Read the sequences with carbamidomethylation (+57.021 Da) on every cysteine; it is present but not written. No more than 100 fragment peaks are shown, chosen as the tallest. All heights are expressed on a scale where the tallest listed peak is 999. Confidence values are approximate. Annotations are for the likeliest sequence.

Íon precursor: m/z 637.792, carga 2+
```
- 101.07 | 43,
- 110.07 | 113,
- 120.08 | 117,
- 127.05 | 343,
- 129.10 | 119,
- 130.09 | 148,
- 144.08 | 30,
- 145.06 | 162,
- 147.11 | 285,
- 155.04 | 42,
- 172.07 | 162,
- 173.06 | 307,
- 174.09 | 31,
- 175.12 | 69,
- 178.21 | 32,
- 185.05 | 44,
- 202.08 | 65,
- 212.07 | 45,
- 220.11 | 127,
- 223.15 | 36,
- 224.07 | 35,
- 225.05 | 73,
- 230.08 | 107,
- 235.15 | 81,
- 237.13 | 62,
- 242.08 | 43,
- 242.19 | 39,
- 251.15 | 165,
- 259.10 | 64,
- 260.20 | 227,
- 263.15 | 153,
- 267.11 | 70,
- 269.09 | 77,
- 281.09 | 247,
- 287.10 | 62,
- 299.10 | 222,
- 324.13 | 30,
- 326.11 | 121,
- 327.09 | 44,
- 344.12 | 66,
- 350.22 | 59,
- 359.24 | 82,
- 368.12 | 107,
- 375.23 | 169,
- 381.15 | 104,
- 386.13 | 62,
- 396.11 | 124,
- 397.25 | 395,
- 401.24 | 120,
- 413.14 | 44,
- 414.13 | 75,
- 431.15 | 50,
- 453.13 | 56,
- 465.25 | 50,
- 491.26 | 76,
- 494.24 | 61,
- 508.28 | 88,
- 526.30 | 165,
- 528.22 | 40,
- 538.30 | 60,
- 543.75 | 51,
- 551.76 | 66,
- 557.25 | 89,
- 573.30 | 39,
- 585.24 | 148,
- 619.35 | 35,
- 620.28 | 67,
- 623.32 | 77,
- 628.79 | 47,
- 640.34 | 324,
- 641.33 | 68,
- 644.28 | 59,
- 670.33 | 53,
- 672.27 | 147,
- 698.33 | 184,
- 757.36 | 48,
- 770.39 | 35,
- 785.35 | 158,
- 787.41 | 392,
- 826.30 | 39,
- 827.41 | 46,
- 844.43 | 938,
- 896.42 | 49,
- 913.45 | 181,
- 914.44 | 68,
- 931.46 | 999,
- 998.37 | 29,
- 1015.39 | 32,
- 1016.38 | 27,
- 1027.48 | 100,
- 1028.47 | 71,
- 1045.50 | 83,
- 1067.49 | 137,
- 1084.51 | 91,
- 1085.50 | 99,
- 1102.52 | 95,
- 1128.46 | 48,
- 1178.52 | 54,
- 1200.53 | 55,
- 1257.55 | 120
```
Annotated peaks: imm H = 110.07, imm F = 120.08, y1-H2O = 129.10, y1-NH3 = 130.09, internal GN-CO = 144.08, a2 = 145.06, y1 = 147.11, b2-H2O = 155.04, internal GN = 172.07, b2 = 173.06, a3 = 202.08, b3-H2O = 212.07, internal HL-CO = 223.15, b3 = 230.08, y2-H2O = 242.19, internal HL = 251.15, internal GNS = 259.10, y2 = 260.20, internal EH = 267.11, internal DGN = 287.10, b4-H2O = 326.11, b4-NH3 = 327.09, b4 = 344.12, internal NEH = 381.15, y3 = 397.25, b5-H2O = 413.14, b5-NH3 = 414.13, b5 = 431.15, internal NEHL = 494.24, y4-H2O = 508.28, y4 = 526.30, internal FNEH = 528.22, y10^2 = 551.76, y5-NH3 = 623.32, precursor-H2O^2 = 628.79, y5 = 640.34, y6-NH3 = 770.39, y6 = 787.41, y7-NH3 = 827.41, y7 = 844.43, y8-H2O = 913.45, y8-NH3 = 914.44, y8 = 931.46, b10 = 1015.39, y9-H2O = 1027.48, y9-NH3 = 1028.47, y9 = 1045.50, y10-H2O = 1084.51, y10-NH3 = 1085.50, y10 = 1102.52, b11 = 1128.46, y11-NH3 = 1200.53
Suggested sequence: GDGNSGFNEHLK
Conf.: 0.99
Modifications: none
Calculated monoisotopic mass: 1273.5687 Da
Bonds covered: 10 of 11
Observed mass: 1273.569 Da

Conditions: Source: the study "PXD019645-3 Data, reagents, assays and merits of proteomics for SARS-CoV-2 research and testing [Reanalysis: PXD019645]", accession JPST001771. Cell lysates digested, peptides fractionated into many fractions (possibly stable isotope labelled), analysed by LC-MS/MS on an Orbitrap Fusion Lumos; reanalysed with MaxQuant. Conditions of this sample: material: cells. Enzyme used for proteolysis: trypsin. What were the spectra measured on? Orbitrap Fusion Lumos.